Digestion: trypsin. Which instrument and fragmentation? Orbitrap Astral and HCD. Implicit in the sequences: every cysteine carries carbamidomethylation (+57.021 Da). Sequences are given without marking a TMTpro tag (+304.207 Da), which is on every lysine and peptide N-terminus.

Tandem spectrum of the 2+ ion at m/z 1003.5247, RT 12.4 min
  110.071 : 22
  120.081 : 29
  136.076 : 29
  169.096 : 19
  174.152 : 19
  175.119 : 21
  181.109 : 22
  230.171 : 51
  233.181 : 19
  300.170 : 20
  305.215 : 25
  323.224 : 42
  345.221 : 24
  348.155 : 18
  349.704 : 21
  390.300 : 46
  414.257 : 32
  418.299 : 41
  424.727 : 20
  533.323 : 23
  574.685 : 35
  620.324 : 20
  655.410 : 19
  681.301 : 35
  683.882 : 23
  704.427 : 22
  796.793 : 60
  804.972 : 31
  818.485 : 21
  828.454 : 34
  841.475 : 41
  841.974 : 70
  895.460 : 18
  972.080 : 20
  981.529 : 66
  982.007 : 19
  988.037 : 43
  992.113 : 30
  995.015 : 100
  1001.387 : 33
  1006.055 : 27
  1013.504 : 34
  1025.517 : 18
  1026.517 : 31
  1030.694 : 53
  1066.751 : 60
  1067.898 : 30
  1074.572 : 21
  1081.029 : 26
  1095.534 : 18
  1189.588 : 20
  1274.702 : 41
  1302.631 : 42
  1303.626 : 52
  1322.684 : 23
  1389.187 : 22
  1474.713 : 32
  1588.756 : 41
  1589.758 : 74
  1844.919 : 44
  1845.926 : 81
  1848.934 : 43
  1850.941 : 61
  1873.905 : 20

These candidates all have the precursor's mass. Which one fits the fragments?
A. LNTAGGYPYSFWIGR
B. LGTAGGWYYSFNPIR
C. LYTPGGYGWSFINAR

A; LNTAGGYPYSFWIGR.

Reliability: high, 99%
Explained peaks:
175.119,y1
345.221,y3
1025.517,y8
1302.631,y11
1474.713,y13
1588.756,y14
418.299,b1
704.427,b4
818.485,b6
981.529,b7
390.300,a1
995.015,parent-NH3^2
348.155,internal PYS
681.301,internal PYSFW
120.081,imm. F
136.076,imm. Y
305.215,tag ion
1303.626,y11 M+1
1589.758,y14 M+1